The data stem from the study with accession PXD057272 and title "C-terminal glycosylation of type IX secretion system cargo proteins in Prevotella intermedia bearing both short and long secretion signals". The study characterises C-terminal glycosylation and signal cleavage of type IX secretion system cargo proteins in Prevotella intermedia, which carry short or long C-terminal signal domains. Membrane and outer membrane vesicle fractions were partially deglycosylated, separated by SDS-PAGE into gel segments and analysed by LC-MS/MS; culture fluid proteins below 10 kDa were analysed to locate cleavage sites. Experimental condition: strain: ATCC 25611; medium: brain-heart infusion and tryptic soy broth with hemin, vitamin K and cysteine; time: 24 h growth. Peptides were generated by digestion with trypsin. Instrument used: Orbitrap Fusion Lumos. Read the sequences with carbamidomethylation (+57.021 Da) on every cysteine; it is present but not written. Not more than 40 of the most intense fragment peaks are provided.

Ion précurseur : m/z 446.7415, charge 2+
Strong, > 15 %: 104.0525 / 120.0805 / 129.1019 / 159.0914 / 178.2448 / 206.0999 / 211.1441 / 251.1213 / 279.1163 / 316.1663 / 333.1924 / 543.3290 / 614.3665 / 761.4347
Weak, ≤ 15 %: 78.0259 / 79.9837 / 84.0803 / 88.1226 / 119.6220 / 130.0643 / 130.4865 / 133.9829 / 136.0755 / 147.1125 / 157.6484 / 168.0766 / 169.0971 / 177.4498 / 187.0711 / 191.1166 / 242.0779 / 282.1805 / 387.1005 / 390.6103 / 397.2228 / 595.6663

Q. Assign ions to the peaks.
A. 147.11 [y1 +K], 333.19 [y2 +W], 543.33 [y4 +PL], 614.37 [y5 +A], 761.43 [y6 +F], 279.12 [b2 +MF], 129.10 [y1-H2O], 316.17 [y2-NH3], 251.12 [a2], 169.10 [internal-AP], 211.14 [internal-PL], 282.18 [internal-APL], 397.22 [internal-PLW], 84.08 [imm K-NH3], 104.05 [imm M], 120.08 [imm F], 159.09 [imm W]

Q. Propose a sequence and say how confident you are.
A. MFAPLWK
Reliability: firm

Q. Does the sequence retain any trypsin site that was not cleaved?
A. No, none.

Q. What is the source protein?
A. DUF3417 domain-containing protein (CTM62_06735, A0A2D3L7M1), residues 390 to 396; it is shared, with other genes numbering 13.